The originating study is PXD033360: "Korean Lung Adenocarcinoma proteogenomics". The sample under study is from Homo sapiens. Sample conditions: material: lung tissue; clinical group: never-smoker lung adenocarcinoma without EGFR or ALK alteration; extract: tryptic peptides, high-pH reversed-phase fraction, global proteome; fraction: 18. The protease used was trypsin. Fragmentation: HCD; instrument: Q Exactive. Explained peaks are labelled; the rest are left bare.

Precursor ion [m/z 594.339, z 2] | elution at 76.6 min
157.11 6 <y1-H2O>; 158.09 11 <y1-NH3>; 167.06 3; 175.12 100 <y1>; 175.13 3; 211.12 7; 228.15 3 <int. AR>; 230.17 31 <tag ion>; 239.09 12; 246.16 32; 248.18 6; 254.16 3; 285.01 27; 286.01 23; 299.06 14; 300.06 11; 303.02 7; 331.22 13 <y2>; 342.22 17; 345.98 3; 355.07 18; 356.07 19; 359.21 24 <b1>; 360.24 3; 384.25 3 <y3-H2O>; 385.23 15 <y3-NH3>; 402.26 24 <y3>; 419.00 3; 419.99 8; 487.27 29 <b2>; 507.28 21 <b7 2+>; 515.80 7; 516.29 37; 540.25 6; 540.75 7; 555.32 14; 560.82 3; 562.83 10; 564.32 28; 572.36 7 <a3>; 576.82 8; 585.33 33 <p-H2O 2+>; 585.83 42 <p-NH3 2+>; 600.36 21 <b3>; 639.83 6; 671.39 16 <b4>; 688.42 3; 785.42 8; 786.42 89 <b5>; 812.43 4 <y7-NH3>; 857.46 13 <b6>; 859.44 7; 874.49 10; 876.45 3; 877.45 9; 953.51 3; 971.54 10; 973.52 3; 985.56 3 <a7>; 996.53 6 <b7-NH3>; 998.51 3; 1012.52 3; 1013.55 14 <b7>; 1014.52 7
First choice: [TMT6plex]-EQLADARR
Confidence in the match: 0.99
Chemical formula: C46[13C]4H87N16[15N]O16; Intensity explained: 56%; Backbone bonds with an ion: 7 of 7; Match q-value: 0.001; Protein match: DNA topoisomerase 1 (TOP1, P11387); Species: Homo sapiens; Neutral mass: 1186.663 Da; Residues whose order the peaks leave open: none